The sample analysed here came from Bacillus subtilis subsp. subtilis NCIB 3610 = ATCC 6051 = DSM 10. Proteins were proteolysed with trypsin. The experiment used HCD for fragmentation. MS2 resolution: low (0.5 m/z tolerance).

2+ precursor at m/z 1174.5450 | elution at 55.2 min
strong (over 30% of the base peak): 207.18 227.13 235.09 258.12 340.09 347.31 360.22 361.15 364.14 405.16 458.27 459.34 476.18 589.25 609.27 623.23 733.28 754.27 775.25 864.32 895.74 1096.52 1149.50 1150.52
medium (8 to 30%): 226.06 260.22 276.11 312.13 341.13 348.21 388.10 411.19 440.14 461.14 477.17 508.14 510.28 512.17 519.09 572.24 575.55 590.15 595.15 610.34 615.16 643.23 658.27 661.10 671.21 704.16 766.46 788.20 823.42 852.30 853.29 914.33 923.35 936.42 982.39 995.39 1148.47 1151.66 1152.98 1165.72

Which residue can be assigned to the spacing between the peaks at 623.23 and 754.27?
Subtraction gives 131.04, which matches the residue mass of methionine (M) (131.04).

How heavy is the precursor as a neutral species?
A neutral mass of 2347.075 Da follows from (m/z − 1.00728) × 2.

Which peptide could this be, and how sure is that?
AFQEFMC[+57.0215]LPQTGYADMPTIK
Posterior probability: 0.99
Also possible: none in contention

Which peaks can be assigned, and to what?
260.22 (y2) | 458.27 (y4) | 476.18 (b4) | 572.24 (y5-NH3) | 589.25 (y5) | 590.15 (y5 iso1) | 595.15 (a5) | 623.23 (b5) | 754.27 (b6) | 775.25 (y7) | 914.33 (b7) | 995.39 (y9) | 1096.52 (y10) | 1165.72 (precursor-H2O(2+))